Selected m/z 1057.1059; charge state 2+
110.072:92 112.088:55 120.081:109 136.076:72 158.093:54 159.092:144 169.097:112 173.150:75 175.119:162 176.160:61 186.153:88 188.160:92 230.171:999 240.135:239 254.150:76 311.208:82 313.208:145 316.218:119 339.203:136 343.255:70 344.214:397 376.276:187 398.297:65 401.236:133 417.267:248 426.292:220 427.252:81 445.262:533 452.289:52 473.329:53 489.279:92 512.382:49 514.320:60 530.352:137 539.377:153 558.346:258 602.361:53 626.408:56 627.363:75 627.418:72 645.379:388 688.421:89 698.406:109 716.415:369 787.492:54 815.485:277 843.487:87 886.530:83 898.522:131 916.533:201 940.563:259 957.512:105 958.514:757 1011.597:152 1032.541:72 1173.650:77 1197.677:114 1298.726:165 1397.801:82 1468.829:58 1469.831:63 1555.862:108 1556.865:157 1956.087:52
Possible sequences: {"(tmt)-NTISAVTWAPAAVLGTVGR": "secure, 99%"}
Calculated monoisotopic mass: 2112.1894 Da; Mass error: +3.7 ppm; Intensity explained: 68%; Bonds covered: 12 of 18; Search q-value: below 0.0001; Protein: Perilipin-1 (Plin1, Q8CGN5); Species: Mus musculus; Order not shown by the fragments: P10-V13, G15-G18
Assignments: R-NH3 immonium at 112.088, y1-NH3 at 158.093, W immonium at 159.092, internal-AP at 169.097, y1 at 175.119, whole tag at 230.171, internal-APA at 240.135, a1 at 316.218, internal-PAAV at 339.203, b1 at 344.214, a2 at 417.267, b2-H2O at 427.252, b2 at 445.262, internal-PAAVL at 452.289, y5 at 489.279, a3 at 530.352, b3 at 558.346, y6 at 602.361, b4-H2O at 627.363, b4 at 645.379, a5 at 688.421, b5-H2O at 698.406, b5 at 716.415, a6 at 787.492, b6 at 815.485, b7-H2O at 898.522, b7 at 916.533, y10 at 940.563, y11 at 1011.597, b9 at 1173.650, y12 at 1197.677, y13 at 1298.726, y14 at 1397.801, y15 at 1468.829, y15 isotope at 1469.831, y16 at 1555.862, y16 isotope at 1556.865

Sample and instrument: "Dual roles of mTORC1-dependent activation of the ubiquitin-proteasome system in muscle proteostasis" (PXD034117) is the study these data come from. Source species: Mus musculus. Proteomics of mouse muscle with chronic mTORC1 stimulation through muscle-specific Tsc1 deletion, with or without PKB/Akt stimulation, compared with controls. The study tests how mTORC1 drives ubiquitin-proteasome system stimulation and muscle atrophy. Recorded for this sample: material: skeletal muscle. Proteins were digested with trypsin. Instrument = Q Exactive HF.